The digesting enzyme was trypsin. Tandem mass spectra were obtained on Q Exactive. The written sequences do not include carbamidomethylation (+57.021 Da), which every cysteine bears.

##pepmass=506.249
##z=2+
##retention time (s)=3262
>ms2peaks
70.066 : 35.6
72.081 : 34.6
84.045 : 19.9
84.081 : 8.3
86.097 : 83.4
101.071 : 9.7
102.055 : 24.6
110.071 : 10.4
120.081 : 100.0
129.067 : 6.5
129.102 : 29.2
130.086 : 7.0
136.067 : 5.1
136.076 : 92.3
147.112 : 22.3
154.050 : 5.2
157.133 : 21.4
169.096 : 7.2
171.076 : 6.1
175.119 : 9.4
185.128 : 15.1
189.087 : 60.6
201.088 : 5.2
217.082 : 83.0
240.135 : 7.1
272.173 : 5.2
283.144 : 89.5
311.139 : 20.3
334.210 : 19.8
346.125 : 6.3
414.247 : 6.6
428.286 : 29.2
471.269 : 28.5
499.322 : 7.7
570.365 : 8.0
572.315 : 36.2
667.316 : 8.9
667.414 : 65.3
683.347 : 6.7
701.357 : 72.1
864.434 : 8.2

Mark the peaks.
120.081 (imm(F)) | 136.076 (imm(Y)) | 283.144 (a2) | 701.357 (y7) | 572.315 (y6) | 70.066 (imm(P)) | 471.269 (y5) | 102.055 (imm(E)) | 311.139 (b2) | 84.045 (imm(E-H2O)) | 101.071 (int(GA-CO)) | 175.119 (y1) | 169.096 (int(AP)) | 240.135 (int(AAP)) | 683.347 (y7-H2O) | 414.247 (y4) | 129.067 (int(GA)) | 272.173 (y2)

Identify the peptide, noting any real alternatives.
FYETGAAPR
Estimated probability: 99%
Close rivals: none

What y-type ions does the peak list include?
y1, y2, y4, y5, y6 and y7.

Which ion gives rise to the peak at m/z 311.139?
The identity of the m/z 311.139 peak is b2: the first 2 residues (FY), charge 1+.

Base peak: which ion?
At m/z 120.081 the ion is imm(F), which denotes the immonium ion of phenylalanine.

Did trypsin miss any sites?
Missed cleavages: none.